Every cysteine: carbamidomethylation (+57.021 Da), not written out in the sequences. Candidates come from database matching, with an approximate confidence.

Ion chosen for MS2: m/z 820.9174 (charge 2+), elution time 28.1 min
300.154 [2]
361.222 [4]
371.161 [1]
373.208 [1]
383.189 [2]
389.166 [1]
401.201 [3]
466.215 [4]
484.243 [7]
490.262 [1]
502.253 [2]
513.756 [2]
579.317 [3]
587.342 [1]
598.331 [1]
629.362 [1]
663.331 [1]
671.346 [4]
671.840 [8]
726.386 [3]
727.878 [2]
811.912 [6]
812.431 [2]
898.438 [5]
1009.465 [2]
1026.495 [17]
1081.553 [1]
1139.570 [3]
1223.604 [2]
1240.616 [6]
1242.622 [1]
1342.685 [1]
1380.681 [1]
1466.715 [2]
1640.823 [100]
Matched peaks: b3 (300.15); y3 (361.22); a4 (373.21); b4-H2O (383.19); b4 (401.20); b5-H2O (484.24); y4 (490.26); b5 (502.25); y9++ (513.76); y12++ (671.35); y6 (726.39); y13++ (727.88); precursor-H2O++ (811.91); y8 (898.44); y9-NH3 (1009.47); y9 (1026.50); y10 (1139.57); y11-NH3 (1223.60); y11 (1240.62); b14 (1466.72); precursor (1640.82)
Interpretation: DAITTLQGDHVEVSR
Estimated probability: 99%
Modifications: none
Chemical formula: C68H113N21O26
Theoretical neutral mass: 1639.8166 Da
Mass error: +2.2 ppm
Bonds covered: 10 of 14
Observed mass: 1639.820 Da
Order not shown by the fragments: D1-A2, G8-D9, H10-V11, V13-S14

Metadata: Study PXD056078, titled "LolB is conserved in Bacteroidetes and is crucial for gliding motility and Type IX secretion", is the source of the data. This sample is of Flavobacterium johnsoniae origin. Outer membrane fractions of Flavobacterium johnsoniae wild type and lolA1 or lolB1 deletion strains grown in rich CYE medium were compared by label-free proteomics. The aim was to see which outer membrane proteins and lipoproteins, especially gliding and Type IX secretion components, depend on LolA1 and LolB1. Digestion of the proteins employed trypsin. Measurements were performed with timsTOF Pro as the instrument.